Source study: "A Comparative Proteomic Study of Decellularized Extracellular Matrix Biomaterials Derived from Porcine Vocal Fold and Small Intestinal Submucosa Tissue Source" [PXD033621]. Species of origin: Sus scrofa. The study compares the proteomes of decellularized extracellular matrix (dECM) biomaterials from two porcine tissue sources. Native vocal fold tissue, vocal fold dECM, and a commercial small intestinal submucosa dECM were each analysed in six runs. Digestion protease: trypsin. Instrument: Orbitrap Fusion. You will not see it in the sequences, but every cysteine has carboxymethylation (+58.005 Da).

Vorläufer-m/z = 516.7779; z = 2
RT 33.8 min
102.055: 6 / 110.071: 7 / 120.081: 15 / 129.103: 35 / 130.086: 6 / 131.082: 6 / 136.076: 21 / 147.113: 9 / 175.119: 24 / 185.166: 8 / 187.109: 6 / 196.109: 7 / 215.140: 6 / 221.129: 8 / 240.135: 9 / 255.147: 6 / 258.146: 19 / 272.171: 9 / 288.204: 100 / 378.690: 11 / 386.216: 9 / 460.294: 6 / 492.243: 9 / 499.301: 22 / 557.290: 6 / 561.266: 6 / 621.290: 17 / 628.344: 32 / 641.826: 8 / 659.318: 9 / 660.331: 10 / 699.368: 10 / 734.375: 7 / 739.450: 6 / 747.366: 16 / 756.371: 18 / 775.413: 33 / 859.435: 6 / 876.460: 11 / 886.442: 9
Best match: [Formyl]-KTFEINPR
Match probability: 60%
Competing matches: K[Formyl]TFEINPR [15%]; KT[Formyl]FEINPR [10%]
Precursor neutral mass: 1031.541 Da
Interpreted peaks (best match):
102.055: 6 (immonium E) / 110.071: 7 (?) / 120.081: 15 (immonium F) / 129.103: 35 (a1) / 130.086: 6 (?) / 131.082: 6 (?) / 136.076: 21 (?) / 147.113: 9 (?) / 175.119: 24 (y1) / 185.166: 8 (?) / 187.109: 6 (?) / 196.109: 7 (?) / 215.140: 6 (?) / 221.129: 8 (?) / 240.135: 9 (b2-18) / 255.147: 6 (y2-17) / 258.146: 19 (b2) / 272.171: 9 (y2) / 288.204: 100 (?) / 378.690: 11 (?) / 386.216: 9 (y3) / 460.294: 6 (?) / 492.243: 9 (?) / 499.301: 22 (y4) / 557.290: 6 (?) / 561.266: 6 (?) / 621.290: 17 (?) / 628.344: 32 (y5) / 641.826: 8 (?) / 659.318: 9 (?) / 660.331: 10 (?) / 699.368: 10 (?) / 734.375: 7 (?) / 739.450: 6 (?) / 747.366: 16 (?) / 756.371: 18 (?) / 775.413: 33 (y6) / 859.435: 6 (y7-17) / 876.460: 11 (y7) / 886.442: 9 (?)